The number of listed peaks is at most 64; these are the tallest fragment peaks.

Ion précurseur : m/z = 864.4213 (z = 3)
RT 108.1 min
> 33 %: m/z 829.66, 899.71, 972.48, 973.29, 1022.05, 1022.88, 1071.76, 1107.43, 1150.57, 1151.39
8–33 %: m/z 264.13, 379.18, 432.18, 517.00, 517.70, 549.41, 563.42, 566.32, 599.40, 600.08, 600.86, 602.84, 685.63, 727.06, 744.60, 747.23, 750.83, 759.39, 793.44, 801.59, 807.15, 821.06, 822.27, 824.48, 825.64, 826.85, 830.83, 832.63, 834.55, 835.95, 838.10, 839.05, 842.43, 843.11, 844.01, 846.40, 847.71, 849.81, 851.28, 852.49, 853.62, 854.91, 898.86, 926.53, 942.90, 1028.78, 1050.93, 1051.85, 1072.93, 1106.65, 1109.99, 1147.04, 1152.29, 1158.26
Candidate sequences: {"(+57.02)-AYSAVVFDSLINFVC(+57.02)HTC(+57.02)FKR": "unlikely"}
Assignments: 264.13 -> a2 | 379.18 -> b3 | 432.18 -> b4-H2O or y3-H2O | 549.41 -> b5 | 898.86 -> y14 2+ | 972.48 -> y15 2+ | 1022.05 -> y16 2+ | 1071.76 -> y17 2+ or b18 2+ | 1107.43 -> y8 | 1150.57 -> y19 2+

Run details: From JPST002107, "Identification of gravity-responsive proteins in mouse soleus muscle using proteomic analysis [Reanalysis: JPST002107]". The sample was obtained from Mus musculus. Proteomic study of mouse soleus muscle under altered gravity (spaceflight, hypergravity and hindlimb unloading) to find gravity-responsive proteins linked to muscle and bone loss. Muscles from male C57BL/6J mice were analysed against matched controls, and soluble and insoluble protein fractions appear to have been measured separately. Digestion: trypsin. Measured on LTQ Orbitrap Elite (CID). Expect fragment mass errors of up to 0.5 m/z.